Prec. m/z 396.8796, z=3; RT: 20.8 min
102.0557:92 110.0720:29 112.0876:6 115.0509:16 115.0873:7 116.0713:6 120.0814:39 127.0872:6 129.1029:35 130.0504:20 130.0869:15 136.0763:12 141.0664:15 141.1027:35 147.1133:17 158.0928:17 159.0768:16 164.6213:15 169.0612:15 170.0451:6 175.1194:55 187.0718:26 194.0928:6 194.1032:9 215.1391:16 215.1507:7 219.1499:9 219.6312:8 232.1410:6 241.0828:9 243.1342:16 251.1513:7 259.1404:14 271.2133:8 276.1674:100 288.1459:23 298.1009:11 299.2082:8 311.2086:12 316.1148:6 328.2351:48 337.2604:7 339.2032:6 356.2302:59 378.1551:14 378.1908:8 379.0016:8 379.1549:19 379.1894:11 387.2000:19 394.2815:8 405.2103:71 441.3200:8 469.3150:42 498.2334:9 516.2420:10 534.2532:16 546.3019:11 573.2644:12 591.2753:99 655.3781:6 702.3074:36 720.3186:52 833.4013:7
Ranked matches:
  K[+114.0429]LLEGEETR [99%]
Mods: a diglycine remnant of ubiquitin on K1; Elemental formula: C49H85N15O19; Mass error: +2.0 ppm
Fragment ions: {"102.0557": "immonium E", "112.0876": "immonium R-NH3", "158.0928": "y1-NH3", "159.0768": "int. EG-CO", "169.0612": "int. EG-H2O", "175.1194": "y1", "187.0718": "int. EG", "194.1032": "y3-H2O²⁺", "215.1391": "int. LE-CO", "215.1507": "a1", "243.1342": "int. LE", "259.1404": "y2-NH3", "276.1674": "y2", "316.1148": "int. EGE", "328.2351": "a2", "339.2032": "b2-NH3", "356.2302": "b2", "387.2000": "y3-H2O", "405.2103": "y3", "441.3200": "a3", "469.3150": "b3", "516.2420": "y4-H2O", "534.2532": "y4", "573.2644": "y5-H2O", "591.2753": "y5", "655.3781": "b5", "702.3074": "y6-H2O", "720.3186": "y6", "833.4013": "y7"}

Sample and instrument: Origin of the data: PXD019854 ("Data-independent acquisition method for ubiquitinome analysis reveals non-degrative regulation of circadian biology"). The material is from Homo sapiens. Cleaved with trypsin. The fragmentation method was HCD, and the measurements were made on Q Exactive.